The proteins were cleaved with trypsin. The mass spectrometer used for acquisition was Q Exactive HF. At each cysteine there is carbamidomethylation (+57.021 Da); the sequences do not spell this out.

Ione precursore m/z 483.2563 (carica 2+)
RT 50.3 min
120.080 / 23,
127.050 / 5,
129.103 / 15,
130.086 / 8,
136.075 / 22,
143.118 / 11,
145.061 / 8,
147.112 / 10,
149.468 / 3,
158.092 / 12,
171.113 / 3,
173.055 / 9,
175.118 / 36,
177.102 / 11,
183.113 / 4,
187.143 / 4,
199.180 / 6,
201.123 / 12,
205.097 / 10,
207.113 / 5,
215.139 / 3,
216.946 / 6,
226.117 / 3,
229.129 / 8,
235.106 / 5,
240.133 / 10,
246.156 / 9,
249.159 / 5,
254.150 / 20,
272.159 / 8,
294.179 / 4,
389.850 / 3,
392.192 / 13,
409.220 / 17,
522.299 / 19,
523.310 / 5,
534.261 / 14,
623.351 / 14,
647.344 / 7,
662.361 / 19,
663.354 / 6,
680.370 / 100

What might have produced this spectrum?
DGIGTLYAR, very high, 99%

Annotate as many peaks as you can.
m/z 680.370: y6
m/z 175.118: y1
m/z 136.075: Imm-Y
m/z 254.150: internal IGT-H2O
m/z 662.361: y6-H2O
m/z 522.299: y4
m/z 409.220: y3
m/z 623.351: y5
m/z 392.192: y3-NH3
m/z 158.092: y1-NH3
m/z 143.118: internal GI-CO
m/z 246.156: y2
m/z 173.055: b2
m/z 145.061: a2
m/z 272.159: internal IGT
m/z 229.129: y2-NH3
m/z 663.354: y6-NH3
m/z 235.106: internal YA
m/z 207.113: internal YA-CO
m/z 187.143: internal TL-CO
m/z 171.113: internal GI
m/z 215.139: internal TL

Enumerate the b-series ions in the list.
b2.

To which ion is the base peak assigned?
That's y6 at m/z 680.370, in other words the last 6 residues (GTLYAR), charge 1+.

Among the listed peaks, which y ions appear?
y1, y2, y3, y4, y5 and y6.